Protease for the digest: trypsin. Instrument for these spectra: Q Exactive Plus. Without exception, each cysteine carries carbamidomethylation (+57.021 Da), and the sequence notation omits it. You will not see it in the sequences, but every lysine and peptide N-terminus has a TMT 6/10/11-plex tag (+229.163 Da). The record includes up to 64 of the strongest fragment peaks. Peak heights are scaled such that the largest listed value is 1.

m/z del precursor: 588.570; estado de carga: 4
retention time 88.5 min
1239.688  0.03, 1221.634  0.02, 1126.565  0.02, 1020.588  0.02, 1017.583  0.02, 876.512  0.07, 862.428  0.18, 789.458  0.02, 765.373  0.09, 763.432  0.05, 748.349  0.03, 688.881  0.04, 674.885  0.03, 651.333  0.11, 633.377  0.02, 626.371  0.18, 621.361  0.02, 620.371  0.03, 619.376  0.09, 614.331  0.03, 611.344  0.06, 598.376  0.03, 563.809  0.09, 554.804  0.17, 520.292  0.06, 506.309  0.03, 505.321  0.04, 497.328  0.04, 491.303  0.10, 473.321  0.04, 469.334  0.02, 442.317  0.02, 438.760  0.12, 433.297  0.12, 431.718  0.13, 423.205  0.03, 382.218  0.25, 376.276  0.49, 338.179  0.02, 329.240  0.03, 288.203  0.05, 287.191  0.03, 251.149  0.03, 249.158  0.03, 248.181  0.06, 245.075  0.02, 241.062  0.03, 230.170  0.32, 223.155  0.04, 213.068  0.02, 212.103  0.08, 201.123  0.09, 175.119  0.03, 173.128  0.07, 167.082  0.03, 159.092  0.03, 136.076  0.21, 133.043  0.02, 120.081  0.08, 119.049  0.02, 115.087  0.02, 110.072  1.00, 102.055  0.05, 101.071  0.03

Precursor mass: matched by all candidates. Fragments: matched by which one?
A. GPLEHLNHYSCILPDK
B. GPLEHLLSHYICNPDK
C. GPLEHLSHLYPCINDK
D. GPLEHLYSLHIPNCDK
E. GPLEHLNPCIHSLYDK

D, which is GPLEHLYSLHIPNCDK. Matches (b and y ions) = 9 for A, 12 for B, 10 for C, 17 for D and 9 for E.

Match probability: 0.99
Fragment annotation: {"E immonium": 102.055, "H immonium": 110.072, "C(cam) immonium": 133.043, "Y immonium": 136.076, "internal SL-28": 173.128, "internal SL": 201.123, "internal PN": 212.103, "internal HL-28": 223.155, "intact tag": 230.170, "internal HL": 251.149, "b1": 287.191, "y1": 376.276, "b5(2+)": 382.218, "y5-17(2+)": 423.205, "y5(2+)": 431.718, "b6(2+)": 438.760, "a3": 469.334, "y2": 491.303, "b3": 497.328, "b7(2+)": 520.292, "b8-18(2+)": 554.804, "b8(2+)": 563.809, "a4": 598.376, "b9-18(2+)": 611.344, "b4": 626.371, "y3": 651.333, "b10(2+)": 688.881, "y4-17": 748.349, "b5": 763.432, "y4": 765.373, "y5": 862.428, "b6": 876.512, "b9": 1239.688}